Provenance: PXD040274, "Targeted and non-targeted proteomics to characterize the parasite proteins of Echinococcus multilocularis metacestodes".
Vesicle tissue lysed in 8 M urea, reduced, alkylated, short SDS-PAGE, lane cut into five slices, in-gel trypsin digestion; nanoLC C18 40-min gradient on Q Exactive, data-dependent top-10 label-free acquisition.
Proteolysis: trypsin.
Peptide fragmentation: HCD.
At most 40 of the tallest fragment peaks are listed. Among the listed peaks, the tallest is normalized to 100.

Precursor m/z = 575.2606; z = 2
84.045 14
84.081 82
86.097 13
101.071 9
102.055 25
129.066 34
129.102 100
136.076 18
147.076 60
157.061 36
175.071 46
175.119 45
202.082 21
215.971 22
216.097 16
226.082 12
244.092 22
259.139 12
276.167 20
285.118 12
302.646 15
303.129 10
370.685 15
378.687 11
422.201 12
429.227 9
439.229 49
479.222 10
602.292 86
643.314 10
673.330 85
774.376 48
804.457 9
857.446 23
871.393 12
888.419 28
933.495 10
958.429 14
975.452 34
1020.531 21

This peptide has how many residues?
It contains 10 residues.

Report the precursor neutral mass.
1148.507 Da = 2 × (m/z − 1.00728).

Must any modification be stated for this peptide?
The answer is no.

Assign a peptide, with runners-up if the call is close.
SSSNTAYYTR
Est. probability: 99%
Could also be: n/a

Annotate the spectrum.
ion	m/z
Imm-Y	136.076
a(2)	147.076
b(2)-H2O	157.061
b(2)	175.071
y(1)	175.119
int. SN	202.082
int. NT	216.097
b(3)-H2O	244.092
y(2)-NH3	259.139
y(2)	276.167
int. SNT-H2O	285.118
int. SNT	303.129
y(6)-H2O++	378.687
y(3)-NH3	422.201
y(3)	439.229
y(8)-H2O++	479.222
y(4)	602.292
y(5)	673.330
y(6)	774.376
y(7)-NH3	871.393
y(7)	888.419
y(8)-NH3	958.429
y(8)	975.452

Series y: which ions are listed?
y1, y2, y3, y4, y5, y6, y7 and y8.

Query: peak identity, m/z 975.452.
You are looking at y(8) at m/z 975.452, which corresponds to the last 8 residues (SNTAYYTR), charge 1+.